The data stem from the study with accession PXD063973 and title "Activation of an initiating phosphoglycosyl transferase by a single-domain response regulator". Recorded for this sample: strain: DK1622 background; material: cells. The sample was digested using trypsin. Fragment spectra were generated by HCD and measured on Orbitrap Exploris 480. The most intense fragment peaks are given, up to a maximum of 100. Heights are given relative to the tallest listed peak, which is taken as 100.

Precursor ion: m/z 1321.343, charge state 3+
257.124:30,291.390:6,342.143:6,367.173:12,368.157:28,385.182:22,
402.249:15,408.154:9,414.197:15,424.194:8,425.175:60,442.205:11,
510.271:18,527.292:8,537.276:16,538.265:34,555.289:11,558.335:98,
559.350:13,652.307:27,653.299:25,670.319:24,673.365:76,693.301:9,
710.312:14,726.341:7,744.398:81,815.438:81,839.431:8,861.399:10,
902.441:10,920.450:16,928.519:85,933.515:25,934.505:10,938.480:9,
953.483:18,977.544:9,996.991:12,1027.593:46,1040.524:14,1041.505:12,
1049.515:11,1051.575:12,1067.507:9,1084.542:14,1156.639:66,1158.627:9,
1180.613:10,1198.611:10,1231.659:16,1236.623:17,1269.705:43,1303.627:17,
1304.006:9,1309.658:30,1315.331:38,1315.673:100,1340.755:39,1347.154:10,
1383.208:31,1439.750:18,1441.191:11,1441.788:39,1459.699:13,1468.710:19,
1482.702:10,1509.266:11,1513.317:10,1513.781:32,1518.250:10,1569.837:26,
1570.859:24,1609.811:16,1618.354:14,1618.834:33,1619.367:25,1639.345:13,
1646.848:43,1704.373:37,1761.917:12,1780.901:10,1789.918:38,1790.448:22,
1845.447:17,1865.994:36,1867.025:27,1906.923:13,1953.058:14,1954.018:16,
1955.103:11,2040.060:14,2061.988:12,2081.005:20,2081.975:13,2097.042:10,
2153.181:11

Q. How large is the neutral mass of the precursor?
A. Mass (neutral) 3961.007 Da, computed as (m/z − 1.00728) × 3.

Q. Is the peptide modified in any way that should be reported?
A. Yes, it has deamidation on N33.

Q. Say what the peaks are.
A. b2 (257.12), b3-H2O (367.17), b3-NH3 (368.16), b3 (385.18), y3 (402.25), int. QGID (414.20), b4-H2O (424.19), b4-NH3 (425.18), b4 (442.21), a5 (527.29), b5-H2O (537.28), b5-NH3 (538.27), b5 (555.29), y5 (558.34), b6-H2O (652.31), b6-NH3 (653.30), b6 (670.32), y6 (673.37), b7-NH3 (710.31), y7 (744.40), y8 (815.44), b16-NH3 2+ (861.40), b9-NH3 (920.45), y9 (928.52), y18 2+ (933.52), b19-NH3 2+ (996.99), y10 (1027.59), b10-NH3 (1067.51), b10 (1084.54), y11 (1156.64), b11-NH3 (1180.61), y24 2+ (1231.66), b12-H2O (1236.62), y12 (1269.71), precursor-H2O 3+ (1315.33), precursor-NH3 3+ (1315.67), y13 (1340.76), b26 2+ (1347.15), y27 2+ (1383.21), y28 2+ (1439.75), y14 (1441.79), b28-NH3 2+ (1459.70), b14-H2O (1482.70), b29-NH3 2+ (1509.27), y15 (1569.84), b31 2+ (1609.81), y31 2+ (1618.35), y32 2+ (1646.85), y33 2+ (1704.37), b35 2+ (1780.90), y18 (1865.99), y19 (1953.06), y20 (2040.06), b20 (2097.04), y21 (2153.18)

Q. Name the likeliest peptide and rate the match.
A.
1. QQQGIDGPLFLGMDTHALSSPAQQTALEVLAAN[+0.9840]GVQVR: 99%

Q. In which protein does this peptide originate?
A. Phosphoglucomutase (pgm, Q1D2S8), residues 72 to 109.

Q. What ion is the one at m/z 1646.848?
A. Ion: y32 2+. m/z: 1646.848. Corresponds to the last 32 residues (GPLFLGMDTHALSSPAQQTALEVLAANGVQVR), charge 2+.